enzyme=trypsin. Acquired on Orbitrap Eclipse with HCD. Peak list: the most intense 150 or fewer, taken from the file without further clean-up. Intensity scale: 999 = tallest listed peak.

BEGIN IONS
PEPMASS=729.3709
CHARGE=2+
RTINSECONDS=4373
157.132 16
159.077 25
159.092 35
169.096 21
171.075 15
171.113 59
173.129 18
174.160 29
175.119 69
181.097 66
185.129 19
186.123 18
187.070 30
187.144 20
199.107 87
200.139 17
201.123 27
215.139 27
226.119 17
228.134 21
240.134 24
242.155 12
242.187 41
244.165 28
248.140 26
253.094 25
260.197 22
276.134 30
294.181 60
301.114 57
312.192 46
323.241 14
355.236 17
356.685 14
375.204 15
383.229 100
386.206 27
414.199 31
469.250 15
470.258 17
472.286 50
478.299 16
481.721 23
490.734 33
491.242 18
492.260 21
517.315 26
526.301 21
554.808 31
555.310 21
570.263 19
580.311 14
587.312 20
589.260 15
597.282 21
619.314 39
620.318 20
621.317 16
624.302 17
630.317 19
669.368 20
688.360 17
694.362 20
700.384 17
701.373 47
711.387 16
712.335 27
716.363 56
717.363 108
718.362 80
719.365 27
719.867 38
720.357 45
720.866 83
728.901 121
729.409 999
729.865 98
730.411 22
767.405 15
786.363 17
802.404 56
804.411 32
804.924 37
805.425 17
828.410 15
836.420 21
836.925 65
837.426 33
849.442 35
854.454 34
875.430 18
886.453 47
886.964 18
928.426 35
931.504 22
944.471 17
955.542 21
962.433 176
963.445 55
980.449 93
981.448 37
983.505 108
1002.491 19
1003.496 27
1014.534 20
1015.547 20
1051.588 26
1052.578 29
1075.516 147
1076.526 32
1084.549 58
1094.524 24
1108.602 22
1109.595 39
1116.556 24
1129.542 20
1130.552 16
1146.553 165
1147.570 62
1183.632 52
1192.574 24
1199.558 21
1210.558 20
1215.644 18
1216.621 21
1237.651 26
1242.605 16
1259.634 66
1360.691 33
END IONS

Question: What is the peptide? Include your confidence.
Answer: PTIALC[+57.0215]NTDSPLR [99%]

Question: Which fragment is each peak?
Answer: 171.113 (a2); 175.119 (y1); 181.097 (b2-H2O); 199.107 (b2); 294.181 (b3-H2O); 312.192 (b3); 383.229 (b4); 472.286 (y4); 478.299 (b5-H2O); 481.721 (y8++); 587.312 (y5); 630.317 (y11++); 688.360 (y6); 720.357 (prec-H2O++); 720.866 (prec-NH3++); 802.404 (y7); 962.433 (y8); 1075.516 (y9); 1076.526 (y9 M+1); 1129.542 (y10-NH3); 1130.552 (y10-NH3 M+1); 1146.553 (y10); 1242.605 (y11-NH3); 1259.634 (y11); 1360.691 (y12)

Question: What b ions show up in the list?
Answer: b2, b3 and b4.

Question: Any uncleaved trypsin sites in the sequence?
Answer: There are none.